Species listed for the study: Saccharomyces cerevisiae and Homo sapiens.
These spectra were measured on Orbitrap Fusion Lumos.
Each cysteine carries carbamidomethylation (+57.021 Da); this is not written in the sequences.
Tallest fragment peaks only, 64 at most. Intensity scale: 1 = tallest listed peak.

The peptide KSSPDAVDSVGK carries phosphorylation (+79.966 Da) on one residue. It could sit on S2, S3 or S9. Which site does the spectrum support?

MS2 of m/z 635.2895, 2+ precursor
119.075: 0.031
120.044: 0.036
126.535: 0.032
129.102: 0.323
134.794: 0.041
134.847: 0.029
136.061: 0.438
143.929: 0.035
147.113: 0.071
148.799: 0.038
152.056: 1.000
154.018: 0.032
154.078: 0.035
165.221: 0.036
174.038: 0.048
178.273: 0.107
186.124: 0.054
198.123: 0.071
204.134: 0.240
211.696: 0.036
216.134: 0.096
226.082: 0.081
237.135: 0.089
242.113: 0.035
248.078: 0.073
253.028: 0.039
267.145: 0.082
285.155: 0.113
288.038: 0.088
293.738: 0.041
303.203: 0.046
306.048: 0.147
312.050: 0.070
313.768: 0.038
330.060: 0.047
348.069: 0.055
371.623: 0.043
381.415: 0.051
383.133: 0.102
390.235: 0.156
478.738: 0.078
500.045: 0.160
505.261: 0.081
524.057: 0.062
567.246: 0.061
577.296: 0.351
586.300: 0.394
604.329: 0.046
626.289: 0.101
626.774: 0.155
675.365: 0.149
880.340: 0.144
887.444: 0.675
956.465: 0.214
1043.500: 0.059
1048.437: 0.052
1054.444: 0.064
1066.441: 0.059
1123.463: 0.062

It is on S3, making the peptide KSS[Phospho]PDAVDSVGK. Judged by b(2) at 216.134 and y(10) at 1054.444, the fit is to S3 and not to S2. The signal assigned to y(4) at 390.235, y(7) at 675.365 and y(9) at 887.444 is compatible with S3 and not with S9.

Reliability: 0.99
Fragment annotation:
y(9) 887.444
precursor-H3PO4^2 586.300
y(1)-H2O 129.102
y(2) 204.134
y(10)-H3PO4 956.465
y(4) 390.235
precursor-NH3^2 626.774
y(7) 675.365
b(8) 880.340
b(3)-H3PO4 285.155
b(3) 383.133
precursor-H2O^2 626.289
b(2) 216.134
y(5) 505.261
y(10)-H3PO4^2 478.738
y(1) 147.113
b(2)-H2O 198.123
y(10) 1054.444
b(11) 1123.463
y(11)-H3PO4 1043.500
b(10) 1066.441
y(2)-H2O 186.124
b(10)-H2O 1048.437
y(6) 604.329
y(3) 303.203